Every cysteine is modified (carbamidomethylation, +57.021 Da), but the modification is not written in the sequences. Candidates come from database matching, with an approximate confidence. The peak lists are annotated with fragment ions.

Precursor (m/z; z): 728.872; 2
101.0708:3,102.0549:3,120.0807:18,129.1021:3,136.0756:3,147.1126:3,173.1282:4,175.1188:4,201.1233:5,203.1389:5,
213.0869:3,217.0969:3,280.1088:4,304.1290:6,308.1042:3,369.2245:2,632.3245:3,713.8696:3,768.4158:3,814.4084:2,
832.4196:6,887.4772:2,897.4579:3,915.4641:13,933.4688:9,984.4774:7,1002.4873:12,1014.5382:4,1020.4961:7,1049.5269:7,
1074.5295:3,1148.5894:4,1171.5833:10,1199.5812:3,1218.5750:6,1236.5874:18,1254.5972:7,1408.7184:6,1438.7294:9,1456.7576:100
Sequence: none found

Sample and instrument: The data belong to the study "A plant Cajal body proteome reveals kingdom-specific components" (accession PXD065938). Source species: Nicotiana benthamiana. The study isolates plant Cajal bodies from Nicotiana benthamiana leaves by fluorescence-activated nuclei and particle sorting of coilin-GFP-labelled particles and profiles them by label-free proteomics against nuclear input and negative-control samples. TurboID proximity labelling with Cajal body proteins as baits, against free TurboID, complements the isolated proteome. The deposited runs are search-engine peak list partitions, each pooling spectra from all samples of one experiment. Recorded for this sample: material: leaf nuclear fractions and isolated Cajal bodies; extract: fluorescence-activated sorted nuclei and particles, crosslink reversed; method: label-free, Orbitrap Exploris 480, top20 HCD; pooled peak list. enzyme=trypsin. Fragment peaks have been charge-reduced to 1+ wherever their charge could be determined.